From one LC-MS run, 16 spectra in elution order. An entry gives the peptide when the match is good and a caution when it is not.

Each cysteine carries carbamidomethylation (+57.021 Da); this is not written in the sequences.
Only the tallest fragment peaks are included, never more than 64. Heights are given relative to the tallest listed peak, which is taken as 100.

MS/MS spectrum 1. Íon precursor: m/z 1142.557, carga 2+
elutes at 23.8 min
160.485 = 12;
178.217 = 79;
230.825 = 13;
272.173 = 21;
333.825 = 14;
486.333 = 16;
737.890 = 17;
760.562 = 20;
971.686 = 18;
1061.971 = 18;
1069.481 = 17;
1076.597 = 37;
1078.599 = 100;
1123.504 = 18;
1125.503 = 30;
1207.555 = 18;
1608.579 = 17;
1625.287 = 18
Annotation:
m/z 272.17: y2
m/z 1123.50: b9
Possible sequences:
  GYFPRFEEPAPLSYDSRPR (uncertain, 55%)
Precursor neutral mass: 2283.099 Da

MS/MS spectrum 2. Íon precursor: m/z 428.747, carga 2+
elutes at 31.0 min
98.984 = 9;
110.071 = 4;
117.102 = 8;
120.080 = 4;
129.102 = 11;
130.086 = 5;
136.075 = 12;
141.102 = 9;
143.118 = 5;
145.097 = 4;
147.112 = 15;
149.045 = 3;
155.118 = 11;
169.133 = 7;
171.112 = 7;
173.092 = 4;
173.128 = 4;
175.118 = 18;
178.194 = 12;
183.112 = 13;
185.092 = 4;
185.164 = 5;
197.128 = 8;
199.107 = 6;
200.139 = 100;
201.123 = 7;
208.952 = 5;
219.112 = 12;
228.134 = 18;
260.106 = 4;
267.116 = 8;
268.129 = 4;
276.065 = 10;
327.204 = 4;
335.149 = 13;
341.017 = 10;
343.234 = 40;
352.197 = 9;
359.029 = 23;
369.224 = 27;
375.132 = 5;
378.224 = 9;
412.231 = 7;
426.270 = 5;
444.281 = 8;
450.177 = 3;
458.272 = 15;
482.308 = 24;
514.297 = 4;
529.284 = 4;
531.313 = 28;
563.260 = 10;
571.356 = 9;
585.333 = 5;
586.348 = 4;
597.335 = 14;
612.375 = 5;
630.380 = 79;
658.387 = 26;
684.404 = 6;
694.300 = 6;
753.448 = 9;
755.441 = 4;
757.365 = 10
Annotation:
m/z 175.12: y1
m/z 458.27: y4
m/z 571.36: y5
m/z 658.39: y6
m/z 755.44: y7
m/z 378.22: y7^2
m/z 199.11: b2
m/z 268.13: b3-H2O
m/z 171.11: a2
Possible sequences:
  TPSISPVR (probable, 85%)
Calculated mass: 855.4814 Da
Cleavages seen: 5 of 7
Protein: Catenin delta-2 (CTNND2, Q9UQB3)
Precursor neutral mass: 855.479 Da
Another precursor seems to contribute: NIVSTPVK (2+, m/z 429.26): y1 147.11, b2 228.13, b3 327.20, y3 343.23, y4 444.28, y5 531.31, y6 630.38

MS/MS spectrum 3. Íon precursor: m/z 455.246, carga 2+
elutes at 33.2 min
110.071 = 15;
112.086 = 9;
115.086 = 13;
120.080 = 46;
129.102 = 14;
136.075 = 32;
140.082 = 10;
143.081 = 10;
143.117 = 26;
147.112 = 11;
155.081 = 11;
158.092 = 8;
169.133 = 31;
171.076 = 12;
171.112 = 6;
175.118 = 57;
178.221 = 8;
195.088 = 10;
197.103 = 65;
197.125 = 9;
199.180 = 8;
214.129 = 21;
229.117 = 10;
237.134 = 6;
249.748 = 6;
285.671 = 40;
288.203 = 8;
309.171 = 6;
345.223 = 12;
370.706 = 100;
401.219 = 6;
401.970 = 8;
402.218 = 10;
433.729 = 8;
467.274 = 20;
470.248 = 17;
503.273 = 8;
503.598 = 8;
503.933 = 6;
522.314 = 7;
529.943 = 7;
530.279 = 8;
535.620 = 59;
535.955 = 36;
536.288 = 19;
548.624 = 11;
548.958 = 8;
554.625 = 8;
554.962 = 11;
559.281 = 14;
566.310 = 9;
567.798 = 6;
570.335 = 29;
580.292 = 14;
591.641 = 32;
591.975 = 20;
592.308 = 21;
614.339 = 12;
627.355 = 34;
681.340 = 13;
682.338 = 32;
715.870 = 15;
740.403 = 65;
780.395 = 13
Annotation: none
Possible sequences: no peptide assigned
Precursor neutral mass: 908.477 Da

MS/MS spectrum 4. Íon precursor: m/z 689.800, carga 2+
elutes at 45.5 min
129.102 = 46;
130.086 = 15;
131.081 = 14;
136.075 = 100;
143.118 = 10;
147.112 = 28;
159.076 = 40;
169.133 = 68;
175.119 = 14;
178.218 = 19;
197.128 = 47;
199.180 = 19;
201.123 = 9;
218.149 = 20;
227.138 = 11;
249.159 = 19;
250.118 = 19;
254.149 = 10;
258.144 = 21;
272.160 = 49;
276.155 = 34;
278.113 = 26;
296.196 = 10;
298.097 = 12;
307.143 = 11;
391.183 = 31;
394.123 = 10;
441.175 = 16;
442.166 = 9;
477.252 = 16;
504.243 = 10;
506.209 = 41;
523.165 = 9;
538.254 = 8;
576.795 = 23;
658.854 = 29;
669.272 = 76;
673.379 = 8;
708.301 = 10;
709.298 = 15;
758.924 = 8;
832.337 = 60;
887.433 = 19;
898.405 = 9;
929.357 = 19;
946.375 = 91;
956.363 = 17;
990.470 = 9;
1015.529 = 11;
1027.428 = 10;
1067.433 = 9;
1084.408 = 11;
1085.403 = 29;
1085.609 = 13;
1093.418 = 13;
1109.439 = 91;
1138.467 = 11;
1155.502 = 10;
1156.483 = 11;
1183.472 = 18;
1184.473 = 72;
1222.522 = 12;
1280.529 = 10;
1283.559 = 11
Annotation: none
Possible sequences: unassigned
Precursor neutral mass: 1377.585 Da
Several fragments fit a peptide of similar m/z: TGLYNYYDDEK (2+, m/z 690.80): y1 147.11, b2 159.08, b3 272.16, y2 276.16, y3 391.18, y4 506.21, y5 669.27, y6 832.34, y7 946.38, y8 1109.44, y9 1222.52

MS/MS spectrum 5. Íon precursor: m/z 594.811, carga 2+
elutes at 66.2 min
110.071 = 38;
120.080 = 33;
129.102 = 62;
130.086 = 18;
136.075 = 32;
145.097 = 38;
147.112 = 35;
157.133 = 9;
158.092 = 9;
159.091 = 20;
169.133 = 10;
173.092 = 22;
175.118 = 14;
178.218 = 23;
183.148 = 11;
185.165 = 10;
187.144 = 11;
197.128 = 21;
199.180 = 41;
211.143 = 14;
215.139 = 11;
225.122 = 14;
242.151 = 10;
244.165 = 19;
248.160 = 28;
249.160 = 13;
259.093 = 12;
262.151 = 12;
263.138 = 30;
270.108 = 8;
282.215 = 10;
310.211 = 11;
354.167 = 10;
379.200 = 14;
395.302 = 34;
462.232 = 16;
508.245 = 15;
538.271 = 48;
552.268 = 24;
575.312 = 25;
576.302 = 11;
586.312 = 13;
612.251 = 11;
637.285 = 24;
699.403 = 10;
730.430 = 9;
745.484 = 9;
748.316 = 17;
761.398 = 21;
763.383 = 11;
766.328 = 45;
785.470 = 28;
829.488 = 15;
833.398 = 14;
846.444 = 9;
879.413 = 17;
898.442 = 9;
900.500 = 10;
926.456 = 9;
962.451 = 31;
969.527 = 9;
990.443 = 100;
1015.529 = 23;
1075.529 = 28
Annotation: none
Possible sequences: unknown
Precursor neutral mass: 1187.607 Da

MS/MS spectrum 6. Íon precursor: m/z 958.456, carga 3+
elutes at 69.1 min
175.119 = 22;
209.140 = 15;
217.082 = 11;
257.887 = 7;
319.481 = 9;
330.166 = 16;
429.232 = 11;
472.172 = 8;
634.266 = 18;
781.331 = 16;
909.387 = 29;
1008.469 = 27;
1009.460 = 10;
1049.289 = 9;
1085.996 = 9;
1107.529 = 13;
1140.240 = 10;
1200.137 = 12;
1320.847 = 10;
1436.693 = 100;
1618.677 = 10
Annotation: none
Possible sequences: no peptide assigned
Precursor neutral mass: 2872.346 Da

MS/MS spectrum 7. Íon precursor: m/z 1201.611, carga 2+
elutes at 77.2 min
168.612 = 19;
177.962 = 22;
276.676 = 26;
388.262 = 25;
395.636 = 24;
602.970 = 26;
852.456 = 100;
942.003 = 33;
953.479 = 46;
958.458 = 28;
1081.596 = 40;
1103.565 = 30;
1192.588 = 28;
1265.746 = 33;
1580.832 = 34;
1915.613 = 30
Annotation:
m/z 852.46: y8
m/z 1081.60: y10
m/z 1265.75: y12
m/z 1580.83: y15
m/z 1192.59: precursor-H2O^2
Possible sequences:
  SQSAFSITGEEALKTPPVEAPSR (uncertain, 60%)
Precursor neutral mass: 2401.207 Da

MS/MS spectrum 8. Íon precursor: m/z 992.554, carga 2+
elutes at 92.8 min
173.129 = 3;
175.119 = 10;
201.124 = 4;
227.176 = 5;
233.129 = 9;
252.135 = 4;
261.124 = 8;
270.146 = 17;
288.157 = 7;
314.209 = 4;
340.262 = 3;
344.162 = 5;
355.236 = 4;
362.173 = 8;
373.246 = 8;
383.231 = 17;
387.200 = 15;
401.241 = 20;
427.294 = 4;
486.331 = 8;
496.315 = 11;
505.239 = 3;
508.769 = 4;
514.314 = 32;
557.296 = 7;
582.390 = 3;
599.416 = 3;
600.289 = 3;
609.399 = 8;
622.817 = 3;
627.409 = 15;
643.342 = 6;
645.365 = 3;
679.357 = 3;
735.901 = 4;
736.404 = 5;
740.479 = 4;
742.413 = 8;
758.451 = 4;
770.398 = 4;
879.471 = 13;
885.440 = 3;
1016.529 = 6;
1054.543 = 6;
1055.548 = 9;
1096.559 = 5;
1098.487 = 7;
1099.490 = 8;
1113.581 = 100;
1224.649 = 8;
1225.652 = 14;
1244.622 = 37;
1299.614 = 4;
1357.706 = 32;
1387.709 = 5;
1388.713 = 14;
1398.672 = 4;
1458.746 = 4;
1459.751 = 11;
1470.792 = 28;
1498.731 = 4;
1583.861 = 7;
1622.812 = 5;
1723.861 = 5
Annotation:
m/z 175.12: y1
m/z 643.34: y5
m/z 742.41: y6
m/z 879.47: y7
m/z 1016.53: y8
m/z 508.77: y8^2
m/z 1113.58: y9
m/z 557.30: y9^2
m/z 1244.62: y10
m/z 622.82: y10^2
m/z 1357.71: y11
m/z 679.36: y11^2
m/z 1583.86: y13
m/z 201.12: b2
m/z 288.16: b3
m/z 401.24: b4
m/z 627.41: b6
m/z 1096.56: y9-NH3
m/z 270.15: b3-H2O
m/z 383.23: b4-H2O
m/z 496.32: b5-H2O
m/z 609.40: b6-H2O
m/z 173.13: a2
m/z 373.25: a4
m/z 599.42: a6
m/z 227.18: internal-LI
m/z 314.21: internal-SLI
m/z 340.26: internal-LII
m/z 427.29: internal-SLII
m/z 600.29: internal-PHHVE
Possible sequences:
  LSSLIILMPHHVEPLER (secure, 99%)
Calculated mass: 1983.0976 Da
Cleavages seen: 11 of 16
Protein: Serpin H1 (SERPINH1, P50454)
Precursor neutral mass: 1983.093 Da

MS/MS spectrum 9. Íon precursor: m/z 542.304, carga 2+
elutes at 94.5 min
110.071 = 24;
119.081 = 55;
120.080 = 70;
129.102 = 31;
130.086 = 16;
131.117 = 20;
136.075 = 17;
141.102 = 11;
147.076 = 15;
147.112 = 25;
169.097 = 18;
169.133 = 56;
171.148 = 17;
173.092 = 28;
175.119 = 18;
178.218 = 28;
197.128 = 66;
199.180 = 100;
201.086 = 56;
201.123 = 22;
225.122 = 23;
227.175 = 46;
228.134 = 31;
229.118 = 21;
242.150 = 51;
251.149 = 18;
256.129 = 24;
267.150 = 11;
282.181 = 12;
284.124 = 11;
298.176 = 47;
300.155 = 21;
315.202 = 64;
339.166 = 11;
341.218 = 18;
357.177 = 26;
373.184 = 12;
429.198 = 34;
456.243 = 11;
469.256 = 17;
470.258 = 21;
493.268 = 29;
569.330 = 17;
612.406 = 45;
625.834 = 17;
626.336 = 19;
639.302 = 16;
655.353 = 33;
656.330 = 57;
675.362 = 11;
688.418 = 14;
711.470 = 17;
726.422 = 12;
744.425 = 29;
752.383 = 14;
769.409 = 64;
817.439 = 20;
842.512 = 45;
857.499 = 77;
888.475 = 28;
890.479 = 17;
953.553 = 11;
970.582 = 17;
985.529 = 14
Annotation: none
Possible sequences: unknown
Precursor neutral mass: 1082.593 Da

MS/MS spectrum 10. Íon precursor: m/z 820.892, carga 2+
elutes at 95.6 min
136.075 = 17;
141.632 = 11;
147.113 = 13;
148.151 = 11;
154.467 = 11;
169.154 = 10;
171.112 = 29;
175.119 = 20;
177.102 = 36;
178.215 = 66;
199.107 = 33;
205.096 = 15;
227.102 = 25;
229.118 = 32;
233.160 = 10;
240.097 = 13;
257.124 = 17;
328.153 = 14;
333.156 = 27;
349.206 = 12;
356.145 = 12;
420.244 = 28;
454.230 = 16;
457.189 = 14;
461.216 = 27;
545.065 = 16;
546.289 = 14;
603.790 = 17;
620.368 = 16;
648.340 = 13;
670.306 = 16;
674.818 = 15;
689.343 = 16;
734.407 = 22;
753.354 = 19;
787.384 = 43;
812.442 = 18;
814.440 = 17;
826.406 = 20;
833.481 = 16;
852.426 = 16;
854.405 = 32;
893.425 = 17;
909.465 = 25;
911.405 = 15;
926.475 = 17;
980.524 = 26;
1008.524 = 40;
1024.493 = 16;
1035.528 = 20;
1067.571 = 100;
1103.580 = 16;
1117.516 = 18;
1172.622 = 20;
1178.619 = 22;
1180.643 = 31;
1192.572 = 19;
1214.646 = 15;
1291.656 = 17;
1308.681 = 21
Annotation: none
Possible sequences: not identified
Precursor neutral mass: 1639.769 Da
Several fragments fit a peptide of similar m/z: GFQQISFVNSIATTK (2+, m/z 820.93): y1 147.11, b2 205.10, b3 333.16, y3 349.21, y4 420.24, b4 461.22, y7 734.41, y10 1067.57

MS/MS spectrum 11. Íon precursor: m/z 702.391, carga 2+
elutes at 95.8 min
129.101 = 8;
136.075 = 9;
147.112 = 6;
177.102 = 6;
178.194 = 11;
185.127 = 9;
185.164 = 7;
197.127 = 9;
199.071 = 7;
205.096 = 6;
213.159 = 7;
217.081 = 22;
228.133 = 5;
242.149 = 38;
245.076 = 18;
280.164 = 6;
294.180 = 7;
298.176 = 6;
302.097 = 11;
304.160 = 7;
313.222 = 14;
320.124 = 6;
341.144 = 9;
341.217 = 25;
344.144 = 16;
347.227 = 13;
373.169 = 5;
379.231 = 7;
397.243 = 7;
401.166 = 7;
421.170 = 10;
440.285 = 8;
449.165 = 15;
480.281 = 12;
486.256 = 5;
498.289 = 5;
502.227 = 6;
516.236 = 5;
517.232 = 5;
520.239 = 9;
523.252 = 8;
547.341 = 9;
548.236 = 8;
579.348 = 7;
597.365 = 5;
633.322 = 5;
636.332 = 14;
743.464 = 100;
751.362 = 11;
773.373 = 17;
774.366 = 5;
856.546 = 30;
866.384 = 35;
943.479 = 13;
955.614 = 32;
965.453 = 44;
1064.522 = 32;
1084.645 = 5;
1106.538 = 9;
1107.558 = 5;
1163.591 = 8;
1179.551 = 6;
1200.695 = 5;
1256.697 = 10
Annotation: none
Possible sequences: no confident match
Precursor neutral mass: 1402.767 Da

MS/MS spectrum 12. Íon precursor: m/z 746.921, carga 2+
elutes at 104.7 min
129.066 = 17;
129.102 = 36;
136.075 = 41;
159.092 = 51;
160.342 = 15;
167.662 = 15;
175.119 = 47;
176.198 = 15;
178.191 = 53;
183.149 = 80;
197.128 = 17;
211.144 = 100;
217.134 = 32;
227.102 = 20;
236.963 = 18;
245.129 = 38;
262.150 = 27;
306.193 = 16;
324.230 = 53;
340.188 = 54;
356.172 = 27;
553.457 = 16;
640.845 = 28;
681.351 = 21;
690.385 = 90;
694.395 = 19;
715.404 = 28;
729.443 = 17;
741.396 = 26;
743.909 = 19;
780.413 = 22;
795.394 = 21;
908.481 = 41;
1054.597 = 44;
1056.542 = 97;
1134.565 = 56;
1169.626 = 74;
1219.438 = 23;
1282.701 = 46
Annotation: none
Possible sequences: unidentified
Precursor neutral mass: 1491.827 Da

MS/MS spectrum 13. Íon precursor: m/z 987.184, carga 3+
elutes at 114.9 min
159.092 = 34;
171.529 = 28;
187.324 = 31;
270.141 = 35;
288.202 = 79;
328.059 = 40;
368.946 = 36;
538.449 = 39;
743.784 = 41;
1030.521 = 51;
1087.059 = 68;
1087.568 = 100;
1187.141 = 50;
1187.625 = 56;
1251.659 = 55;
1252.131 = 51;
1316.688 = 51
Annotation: none
Possible sequences: unidentified
Precursor neutral mass: 2958.530 Da

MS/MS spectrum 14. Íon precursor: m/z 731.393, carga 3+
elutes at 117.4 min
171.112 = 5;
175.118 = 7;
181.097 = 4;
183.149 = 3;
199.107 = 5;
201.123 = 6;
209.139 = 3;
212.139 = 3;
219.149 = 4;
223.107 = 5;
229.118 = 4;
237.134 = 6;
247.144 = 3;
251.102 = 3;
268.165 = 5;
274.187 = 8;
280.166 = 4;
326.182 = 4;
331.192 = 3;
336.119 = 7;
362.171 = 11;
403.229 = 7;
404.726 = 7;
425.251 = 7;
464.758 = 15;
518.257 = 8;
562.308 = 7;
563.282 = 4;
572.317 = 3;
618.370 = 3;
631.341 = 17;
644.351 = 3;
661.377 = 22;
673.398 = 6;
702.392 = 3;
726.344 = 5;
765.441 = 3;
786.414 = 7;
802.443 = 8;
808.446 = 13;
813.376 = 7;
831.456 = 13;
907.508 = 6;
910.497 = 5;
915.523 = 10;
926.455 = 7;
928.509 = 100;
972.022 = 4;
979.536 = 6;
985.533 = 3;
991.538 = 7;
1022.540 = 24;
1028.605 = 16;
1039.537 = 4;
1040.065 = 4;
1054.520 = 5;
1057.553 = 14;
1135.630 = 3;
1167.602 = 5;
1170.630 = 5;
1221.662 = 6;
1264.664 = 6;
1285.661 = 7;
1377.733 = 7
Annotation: none
Possible sequences: not identified
Precursor neutral mass: 2191.157 Da
Several fragments fit a peptide of similar m/z: IPGLLSPHPLLQLSYTATDR (3+, m/z 731.41): y1 175.12, b3 268.17, y5 563.28, y6 726.34, y7 813.38, y8 926.46, y9 1054.52, y10 1167.60, y12 1377.73

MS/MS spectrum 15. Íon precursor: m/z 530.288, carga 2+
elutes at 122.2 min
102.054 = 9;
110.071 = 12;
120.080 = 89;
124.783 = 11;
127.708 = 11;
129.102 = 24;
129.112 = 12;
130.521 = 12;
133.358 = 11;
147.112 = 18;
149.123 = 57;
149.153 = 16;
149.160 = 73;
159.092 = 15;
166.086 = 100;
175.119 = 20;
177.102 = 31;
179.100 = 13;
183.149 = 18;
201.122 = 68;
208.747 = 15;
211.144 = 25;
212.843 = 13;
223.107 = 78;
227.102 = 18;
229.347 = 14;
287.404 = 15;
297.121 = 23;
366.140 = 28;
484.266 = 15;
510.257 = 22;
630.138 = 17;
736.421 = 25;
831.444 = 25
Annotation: none
Possible sequences: not identified
Precursor neutral mass: 1058.561 Da

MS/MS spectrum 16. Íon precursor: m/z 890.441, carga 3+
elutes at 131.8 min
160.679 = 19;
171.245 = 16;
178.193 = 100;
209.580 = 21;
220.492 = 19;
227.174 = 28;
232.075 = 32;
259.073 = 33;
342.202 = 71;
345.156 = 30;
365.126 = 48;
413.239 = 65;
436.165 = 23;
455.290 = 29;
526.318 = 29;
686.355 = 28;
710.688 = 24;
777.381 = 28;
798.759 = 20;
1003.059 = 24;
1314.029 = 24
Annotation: none
Possible sequences: no confident match
Precursor neutral mass: 2668.301 Da

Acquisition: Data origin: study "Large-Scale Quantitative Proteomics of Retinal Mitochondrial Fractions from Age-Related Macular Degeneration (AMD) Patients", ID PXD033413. Organism: Homo sapiens. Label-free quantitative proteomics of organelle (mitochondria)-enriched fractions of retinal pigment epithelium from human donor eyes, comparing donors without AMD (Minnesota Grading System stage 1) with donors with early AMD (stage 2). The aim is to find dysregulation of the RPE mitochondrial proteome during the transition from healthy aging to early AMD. Recorded for this sample: material: retinal pigment epithelium, organelle-enriched fraction; clinical group: early AMD (Minnesota Grading System stage 2). Protease: trypsin. Run on Orbitrap Fusion Lumos.